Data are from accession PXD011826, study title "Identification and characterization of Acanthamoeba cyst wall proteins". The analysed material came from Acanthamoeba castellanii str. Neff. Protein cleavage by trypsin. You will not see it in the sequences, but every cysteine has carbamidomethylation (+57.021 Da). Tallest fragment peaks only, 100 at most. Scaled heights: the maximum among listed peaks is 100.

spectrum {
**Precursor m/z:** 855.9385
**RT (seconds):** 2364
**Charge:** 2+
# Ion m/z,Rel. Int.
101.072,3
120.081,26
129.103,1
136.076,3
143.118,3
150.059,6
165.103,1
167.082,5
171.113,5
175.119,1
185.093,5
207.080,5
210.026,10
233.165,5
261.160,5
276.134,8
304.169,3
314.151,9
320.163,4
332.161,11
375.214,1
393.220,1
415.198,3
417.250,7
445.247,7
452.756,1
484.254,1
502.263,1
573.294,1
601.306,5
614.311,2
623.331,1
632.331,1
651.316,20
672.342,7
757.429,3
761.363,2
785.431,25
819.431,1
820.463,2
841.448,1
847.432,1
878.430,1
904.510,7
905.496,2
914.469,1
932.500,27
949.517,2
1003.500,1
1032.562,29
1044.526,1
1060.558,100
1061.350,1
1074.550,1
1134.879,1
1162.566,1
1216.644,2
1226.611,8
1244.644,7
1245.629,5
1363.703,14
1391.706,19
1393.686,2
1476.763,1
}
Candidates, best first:
1. FRAPEALFQPSFLGM - very strong, 99%
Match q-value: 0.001 | Observed mass: 1709.862 Da | Peptide ends: one end was not made by the enzyme | Residues whose order the peaks leave open: F1-A3, P4-E5, P10-S11
What each peak is:
y1	150.059
y2	207.080
y3	320.163
y6	651.316
b3	375.214
b5	601.306
b6	672.342
b7	785.431
b7++	393.220
b8	932.500
b9	1060.558
b11	1244.644
b12	1391.706
y7-H2O	761.363
b11-NH3++	614.311
a8	904.510
a9	1032.562
a11	1216.644
precursor-NH3++	847.432
LG-CO internal	143.118
PS-H2O internal	167.082
LG internal	171.113
PS internal	185.093
LF-CO internal	233.165
LF internal	261.160
FQ internal	276.134
PSF-H2O internal	314.151
PSF internal	332.161
PSFL internal	445.247
PSFLG internal	502.263
imm(Q)	101.072
imm(F)	120.081